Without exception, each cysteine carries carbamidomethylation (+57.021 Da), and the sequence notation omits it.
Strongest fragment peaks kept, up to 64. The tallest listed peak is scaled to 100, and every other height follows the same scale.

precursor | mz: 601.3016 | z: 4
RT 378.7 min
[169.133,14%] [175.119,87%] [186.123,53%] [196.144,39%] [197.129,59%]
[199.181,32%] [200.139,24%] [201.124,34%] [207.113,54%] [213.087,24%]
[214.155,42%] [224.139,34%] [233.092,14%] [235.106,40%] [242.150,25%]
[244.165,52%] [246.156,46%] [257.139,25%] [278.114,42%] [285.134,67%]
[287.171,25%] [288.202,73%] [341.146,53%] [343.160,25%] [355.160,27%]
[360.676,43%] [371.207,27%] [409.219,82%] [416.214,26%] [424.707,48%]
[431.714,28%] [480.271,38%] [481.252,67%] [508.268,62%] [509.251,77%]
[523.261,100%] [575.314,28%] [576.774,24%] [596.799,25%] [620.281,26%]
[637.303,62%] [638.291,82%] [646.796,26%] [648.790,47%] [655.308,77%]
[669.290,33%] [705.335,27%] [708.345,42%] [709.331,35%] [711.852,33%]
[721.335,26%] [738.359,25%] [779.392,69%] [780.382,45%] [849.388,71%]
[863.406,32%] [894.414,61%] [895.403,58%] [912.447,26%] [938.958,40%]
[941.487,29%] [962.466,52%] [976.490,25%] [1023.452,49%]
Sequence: QLFHPDQLITGKEDAANNYAR with an M+1 precursor
Confidence: 80%
Next best: QLFHPDQ(deam)LITGKEDAANNYAR (10%)
Deamidation and a 13C precursor both add about 1 Da.
From protein: Tubulin alpha chain (TRIADDRAFT_54914, B3RTC5); Observed mass: 2401.177 Da (M+1 peak)
Fragment assignments (top candidate):
y1	175.119
int(GK)	186.123
int(YA-CO)	207.113
int(PD)	213.087
a2	214.155
b2-H2O	224.139
int(YA)	235.106
b2	242.150
y2	246.156
int(FH-CO)	257.139
int(NY)	278.114
int(FH)	285.134
int(TGK)	287.171
int(PDQ)	341.146
b6-H2O 2+	360.676
b3-H2O	371.207
y3	409.219
int(TGKE)	416.214
b7-H2O 2+	424.707
b8-H2O 2+	481.252
b4-H2O	508.268
b4-NH3	509.251
y4	523.261
p-NH3 4+	596.799
y5-NH3	620.281
y5	637.303
y12-NH3 2+	646.796
y12 2+	655.308
y6	708.345
y13 2+	711.852
b6-NH3	721.335
b6	738.359
b7-NH3	849.388
y8	894.414
b8-NH3	962.466
y9	1023.452

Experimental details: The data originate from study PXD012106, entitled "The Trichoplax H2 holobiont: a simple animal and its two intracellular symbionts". organism=Trichoplax sp. H2. Recorded for this sample: material: whole animals. The sample was digested using trypsin. MS2 spectra: HCD, acquired on Q Exactive.